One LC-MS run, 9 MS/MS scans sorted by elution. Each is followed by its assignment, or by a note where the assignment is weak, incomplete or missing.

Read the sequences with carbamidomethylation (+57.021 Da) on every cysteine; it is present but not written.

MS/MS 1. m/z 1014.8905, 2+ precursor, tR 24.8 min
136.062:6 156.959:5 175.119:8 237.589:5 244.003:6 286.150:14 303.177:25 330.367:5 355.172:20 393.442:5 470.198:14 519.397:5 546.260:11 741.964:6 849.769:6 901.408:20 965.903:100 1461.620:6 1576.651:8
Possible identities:
- RES[Phospho]DESGESAPEEGGEGAR (prob. 0.90)
Monoisotopic mass: 2027.7706 Da
Protein match: Autophagy-related protein 9A (Atg9a, Q68FE2)
Order taken from the database: R1-E2, E5-A10, P11-E13, G14-E16, G17-A18
Identified fragments: {"175.119": "y1", "286.150": "b2", "303.177": "y3", "355.172": "b3-H3PO4", "470.198": "b4-H3PO4", "546.260": "y6", "901.408": "y9", "965.903": "prec-H3PO4++", "1461.620": "y15", "1576.651": "y16"}

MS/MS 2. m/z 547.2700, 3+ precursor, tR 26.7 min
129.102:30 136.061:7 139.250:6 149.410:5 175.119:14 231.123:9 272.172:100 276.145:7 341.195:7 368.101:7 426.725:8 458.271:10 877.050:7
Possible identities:
- KNPEARGDAGWADPR (prob. 0.60)
- another sequence or form (prob. 0.40)
Identified fragments: {"175.119": "y1", "272.172": "y2"}

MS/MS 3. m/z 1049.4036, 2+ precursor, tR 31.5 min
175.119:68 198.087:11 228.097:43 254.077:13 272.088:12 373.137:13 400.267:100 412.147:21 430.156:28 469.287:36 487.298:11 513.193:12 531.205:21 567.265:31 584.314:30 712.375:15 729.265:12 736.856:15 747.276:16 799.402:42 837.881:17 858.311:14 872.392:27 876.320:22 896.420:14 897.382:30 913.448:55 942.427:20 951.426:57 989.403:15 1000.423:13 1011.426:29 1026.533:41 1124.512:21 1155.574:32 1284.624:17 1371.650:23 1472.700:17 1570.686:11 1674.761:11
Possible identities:
- SAS[Phospho]SDTSEELNSQDS[Phospho]PKR (prob. 0.95)
- S[Phospho]ASSDTSEELNSQDS[Phospho]PKR (prob. 0.05)
The fragments leave the site open.
Monoisotopic mass: 2096.7937 Da
Protein match: Na(+)/H(+) exchange regulatory cofactor NHE-RF1 (Nherf1, P70441)
Order taken from the database: S1-D5, T6-E9, S12-D14, P16-K17
Identified fragments for the first candidate: {"175.119": "y1", "228.097": "b3-H3PO4", "400.267": "y3", "430.156": "b5-H3PO4", "469.287": "y4-H3PO4", "531.205": "b6-H3PO4", "567.265": "y4", "584.314": "y5-H3PO4", "712.375": "y6-H3PO4", "736.856": "y13-H3PO4++", "747.276": "b8-H3PO4", "799.402": "y7-H3PO4", "837.881": "y15-H3PO4++", "876.320": "b9-H3PO4", "897.382": "y7", "913.448": "y8-H3PO4", "989.403": "b10-H3PO4", "1000.423": "prec-H3PO4++", "1011.426": "y8", "1026.533": "y9-H3PO4", "1124.512": "y9", "1155.574": "y10-H3PO4", "1284.624": "y11-H3PO4", "1371.650": "y12-H3PO4", "1472.700": "y13-H3PO4", "1570.686": "y13", "1674.761": "y15-H3PO4"}

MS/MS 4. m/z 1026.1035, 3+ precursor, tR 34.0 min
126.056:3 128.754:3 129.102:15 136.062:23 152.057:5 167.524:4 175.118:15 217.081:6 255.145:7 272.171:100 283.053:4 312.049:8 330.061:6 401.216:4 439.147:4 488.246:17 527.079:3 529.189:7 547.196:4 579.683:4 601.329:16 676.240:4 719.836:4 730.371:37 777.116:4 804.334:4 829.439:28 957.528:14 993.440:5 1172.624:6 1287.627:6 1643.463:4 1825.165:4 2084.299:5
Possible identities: none found

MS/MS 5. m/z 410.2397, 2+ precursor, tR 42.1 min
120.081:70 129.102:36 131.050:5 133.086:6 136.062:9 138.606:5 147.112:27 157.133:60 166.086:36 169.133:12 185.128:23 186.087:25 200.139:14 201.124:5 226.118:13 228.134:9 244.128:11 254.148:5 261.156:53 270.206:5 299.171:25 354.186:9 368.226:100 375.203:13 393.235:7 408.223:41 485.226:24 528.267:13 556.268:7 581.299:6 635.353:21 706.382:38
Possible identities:
- LALFNNK (prob. 0.80)
- another sequence or form (prob. 0.20)
Identified fragments: {"120.081": "imm. F", "129.102": "y1-H2O", "147.112": "y1", "157.133": "a2", "185.128": "b2", "244.128": "y2-NH3", "261.156": "y2", "375.203": "y3", "635.353": "y5", "706.382": "y6"}

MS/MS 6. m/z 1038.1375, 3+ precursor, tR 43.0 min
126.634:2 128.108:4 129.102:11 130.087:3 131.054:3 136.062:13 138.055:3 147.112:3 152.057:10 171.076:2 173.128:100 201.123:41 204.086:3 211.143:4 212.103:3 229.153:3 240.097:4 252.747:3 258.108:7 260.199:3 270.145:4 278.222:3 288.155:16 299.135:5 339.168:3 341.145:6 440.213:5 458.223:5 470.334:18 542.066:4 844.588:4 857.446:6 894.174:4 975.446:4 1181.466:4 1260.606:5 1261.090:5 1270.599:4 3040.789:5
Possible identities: not identified

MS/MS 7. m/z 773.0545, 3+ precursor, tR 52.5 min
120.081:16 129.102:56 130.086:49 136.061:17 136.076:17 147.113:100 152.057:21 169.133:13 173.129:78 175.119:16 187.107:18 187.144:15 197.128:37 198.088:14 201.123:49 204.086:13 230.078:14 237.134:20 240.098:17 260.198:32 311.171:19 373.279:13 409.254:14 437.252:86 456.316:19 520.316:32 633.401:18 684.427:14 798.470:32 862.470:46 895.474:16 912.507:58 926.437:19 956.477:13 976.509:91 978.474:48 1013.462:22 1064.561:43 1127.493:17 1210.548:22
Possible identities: unassigned

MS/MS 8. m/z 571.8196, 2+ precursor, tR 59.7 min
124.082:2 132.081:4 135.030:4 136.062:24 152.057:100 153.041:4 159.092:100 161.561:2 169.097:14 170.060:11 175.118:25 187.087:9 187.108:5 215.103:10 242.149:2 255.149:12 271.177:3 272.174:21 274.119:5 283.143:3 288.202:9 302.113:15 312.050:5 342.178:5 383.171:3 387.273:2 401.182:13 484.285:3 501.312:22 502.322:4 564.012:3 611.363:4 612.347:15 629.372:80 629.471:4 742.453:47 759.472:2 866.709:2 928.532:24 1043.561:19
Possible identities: unknown

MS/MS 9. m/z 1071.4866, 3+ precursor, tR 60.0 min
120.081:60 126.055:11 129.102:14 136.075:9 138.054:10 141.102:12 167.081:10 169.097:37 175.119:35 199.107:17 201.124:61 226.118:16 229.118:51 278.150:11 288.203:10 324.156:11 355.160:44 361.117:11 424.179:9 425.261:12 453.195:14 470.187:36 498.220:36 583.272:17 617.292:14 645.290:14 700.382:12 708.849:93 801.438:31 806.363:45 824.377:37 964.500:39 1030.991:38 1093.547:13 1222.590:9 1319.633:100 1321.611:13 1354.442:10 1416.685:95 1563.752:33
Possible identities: no peptide assigned

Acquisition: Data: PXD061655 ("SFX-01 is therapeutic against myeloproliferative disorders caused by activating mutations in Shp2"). Sample from Mus musculus. The study tests whether the sulforaphane complex SFX-01 inhibits hyperactive Shp2 in a Ptpn11 D61G mouse model of Noonan syndrome. For phosphoproteomics, CD11b+ myeloid bone marrow cells from wild-type or Ptpn11 D61G heterozygous mice were treated with PBS or 10 µM SFX-01 for 2 h, and their phosphopeptides were profiled. Recorded for this sample: material: CD11b+ myeloid bone marrow cells; genotype: Ptpn11 D61G heterozygous; time: 2 h; medium: serum-free medium; extract: TiO2-enriched phosphopeptides. For digestion, trypsin was used. Acquired on Q Exactive.